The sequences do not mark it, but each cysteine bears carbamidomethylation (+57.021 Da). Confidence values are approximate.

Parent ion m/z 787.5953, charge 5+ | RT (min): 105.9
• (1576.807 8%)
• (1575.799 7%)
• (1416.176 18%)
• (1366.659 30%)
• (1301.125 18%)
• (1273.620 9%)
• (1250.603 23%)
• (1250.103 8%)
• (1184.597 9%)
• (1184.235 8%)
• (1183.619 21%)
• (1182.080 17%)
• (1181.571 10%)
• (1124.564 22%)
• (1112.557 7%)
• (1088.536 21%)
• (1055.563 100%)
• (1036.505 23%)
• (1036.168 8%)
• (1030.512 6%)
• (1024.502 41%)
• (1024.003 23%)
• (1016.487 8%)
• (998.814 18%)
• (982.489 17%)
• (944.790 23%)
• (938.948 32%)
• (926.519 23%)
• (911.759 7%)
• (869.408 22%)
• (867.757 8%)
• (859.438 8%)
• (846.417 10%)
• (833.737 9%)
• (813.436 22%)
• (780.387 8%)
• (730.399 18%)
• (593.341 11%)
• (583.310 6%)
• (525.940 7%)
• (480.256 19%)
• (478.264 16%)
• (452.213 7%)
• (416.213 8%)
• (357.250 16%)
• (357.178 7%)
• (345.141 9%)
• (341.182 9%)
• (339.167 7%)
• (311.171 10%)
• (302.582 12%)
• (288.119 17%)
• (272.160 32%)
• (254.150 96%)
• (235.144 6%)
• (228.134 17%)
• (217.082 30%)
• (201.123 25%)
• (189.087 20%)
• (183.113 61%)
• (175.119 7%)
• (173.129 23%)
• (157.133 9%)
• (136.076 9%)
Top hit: LSALSEAGVIYVMTHDSIGLGEDGPTHQPVEHLASFR (0.90)
Mods: none; Formula: C173H269N47O56S; Error: +0.9 ppm; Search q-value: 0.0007; Protein: transketolase (KK1_021159, A0A151UC86); Residues: 418-454; Protein's organism: Cajanus cajan; Observed mass: 3932.940 Da; Residues the ladder does not order: L1-S2, L4-V9, I10-T14, D16-I18, G19-L20, G21-D23, G24-H27, P29-V30, A34-F36
Assignments: immonium Y (136.076) | a2 (173.129) | y1 (175.119) | b2-H2O (183.113) | internal SE-CO (189.087) | b2 (201.123) | internal SE (217.082) | internal AGV (228.134) | b3-H2O (254.150) | b3 (272.160) | internal SEA (288.119) | internal SEAG (345.141) | internal EAGV (357.178) | y4 (480.256) | y14(3+) (525.940) | b6-H2O (583.310) | y5 (593.341) | y6 (730.399) | y23(3+) (833.737) | y7 (859.438) | y17(2+) (938.948) | y19(2+) (1024.003) | y19(2+) M+1 (1024.502) | y28(3+) (1036.168) | y28(3+) M+1 (1036.505) | y9 (1055.563) | y22(2+) (1181.571) | y22(2+) M+1 (1182.080) | y10 (1183.619) | y23(2+) (1250.103) | y23(2+) M+1 (1250.603) | y14 (1575.799) | y14 M+1 (1576.807)
Probably mixed in: KDEDLLVLPTDAALFEDPSFK, charge 3, m/z 788.41; its peaks: y4 (478.264) | b7 (813.436) | y7 (869.408) | b8 (926.519) | y8 (982.489) | y10 (1124.564)

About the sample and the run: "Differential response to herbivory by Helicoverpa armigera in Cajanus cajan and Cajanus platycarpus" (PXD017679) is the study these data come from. The sample derives from Cajanus cajan. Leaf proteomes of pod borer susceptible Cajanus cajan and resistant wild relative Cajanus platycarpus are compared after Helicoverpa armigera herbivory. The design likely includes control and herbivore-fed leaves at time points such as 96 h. Experimental condition: material: leaf. Digestion of the proteins employed trypsin. Recorded on Q Exactive HF.